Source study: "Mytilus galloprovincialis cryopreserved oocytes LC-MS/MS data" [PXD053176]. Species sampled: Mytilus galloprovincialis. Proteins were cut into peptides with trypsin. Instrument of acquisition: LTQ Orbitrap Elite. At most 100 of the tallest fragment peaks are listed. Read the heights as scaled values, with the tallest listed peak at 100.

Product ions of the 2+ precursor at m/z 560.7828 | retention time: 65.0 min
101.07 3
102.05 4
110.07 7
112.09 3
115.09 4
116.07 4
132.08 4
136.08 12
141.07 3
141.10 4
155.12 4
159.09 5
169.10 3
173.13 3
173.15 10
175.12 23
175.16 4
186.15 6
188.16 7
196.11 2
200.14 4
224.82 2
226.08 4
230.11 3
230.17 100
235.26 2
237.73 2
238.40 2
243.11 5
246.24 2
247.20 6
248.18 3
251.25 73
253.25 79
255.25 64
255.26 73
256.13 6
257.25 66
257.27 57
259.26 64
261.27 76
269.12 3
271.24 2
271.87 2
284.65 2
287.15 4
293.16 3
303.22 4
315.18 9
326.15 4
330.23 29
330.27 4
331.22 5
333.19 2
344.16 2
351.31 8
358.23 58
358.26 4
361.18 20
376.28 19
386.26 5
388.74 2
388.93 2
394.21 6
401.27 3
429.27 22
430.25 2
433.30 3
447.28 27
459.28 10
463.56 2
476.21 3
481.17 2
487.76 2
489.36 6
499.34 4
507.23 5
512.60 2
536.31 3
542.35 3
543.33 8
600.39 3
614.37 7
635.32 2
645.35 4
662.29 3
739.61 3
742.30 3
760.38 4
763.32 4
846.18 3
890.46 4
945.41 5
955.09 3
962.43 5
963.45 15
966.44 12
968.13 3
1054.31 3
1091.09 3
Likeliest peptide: (tmt)-TQWDGER (confidence 0.90)
Theoretical neutral mass: 1119.5512 Da
Error: -0.1 ppm
Share of listed intensity explained: 16%
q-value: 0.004
Protein match: Kinesin-like protein (MGAL_10B045046, A0A8B6GL53)
Residues: 428-434
Precursor neutral mass: 1119.551 Da
Matched peaks: 230.17 cleaved tag | 175.12 y1 | 361.18 y3 | 459.28 b2 | 159.09 imm W | 331.22 b1 | 303.22 a1 | 102.05 imm E | 760.38 b4 | 645.35 b3 | 112.09 imm R-NH3 | 101.07 imm Q | 476.21 y4 | 662.29 y5 | 344.16 y3-NH3